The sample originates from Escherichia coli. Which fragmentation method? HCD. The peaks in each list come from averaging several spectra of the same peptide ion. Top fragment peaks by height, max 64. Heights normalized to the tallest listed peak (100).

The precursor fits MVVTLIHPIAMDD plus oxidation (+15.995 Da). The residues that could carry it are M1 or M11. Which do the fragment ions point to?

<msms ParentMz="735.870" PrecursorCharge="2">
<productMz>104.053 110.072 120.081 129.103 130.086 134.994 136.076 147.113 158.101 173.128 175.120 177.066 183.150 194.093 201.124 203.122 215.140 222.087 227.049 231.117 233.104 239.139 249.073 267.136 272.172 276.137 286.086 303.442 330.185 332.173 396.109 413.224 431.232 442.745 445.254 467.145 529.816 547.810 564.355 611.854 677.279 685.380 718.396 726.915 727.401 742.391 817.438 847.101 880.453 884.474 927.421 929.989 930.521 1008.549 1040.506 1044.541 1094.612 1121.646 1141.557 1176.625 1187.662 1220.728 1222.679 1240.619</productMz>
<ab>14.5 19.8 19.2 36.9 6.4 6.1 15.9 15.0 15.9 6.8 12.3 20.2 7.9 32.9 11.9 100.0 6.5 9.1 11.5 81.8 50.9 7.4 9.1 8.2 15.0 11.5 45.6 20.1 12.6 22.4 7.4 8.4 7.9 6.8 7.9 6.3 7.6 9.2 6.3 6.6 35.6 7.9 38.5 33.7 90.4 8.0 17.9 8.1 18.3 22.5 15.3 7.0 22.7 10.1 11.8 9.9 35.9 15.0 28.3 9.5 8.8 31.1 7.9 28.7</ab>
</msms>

Site assignment: M11 (MVVTLIHPIAM(+15.99)DD). A fit to b2 at 231.117, y6 at 677.279 and y11 at 1240.619 is obtained with M11 and not with M1.

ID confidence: 99%
Fragment assignments:
ion	m/z
y2	249.073
y3	396.109
y4	467.145
y6	677.279
y8	927.421
y9	1040.506
y10	1141.557
y11	1240.619
b2	231.117
b3	330.185
b4	431.232
b11	1222.679
y11-CH4SO	1176.625
b4-H2O	413.224
a2	203.122
imm. M	104.053
imm. H	110.072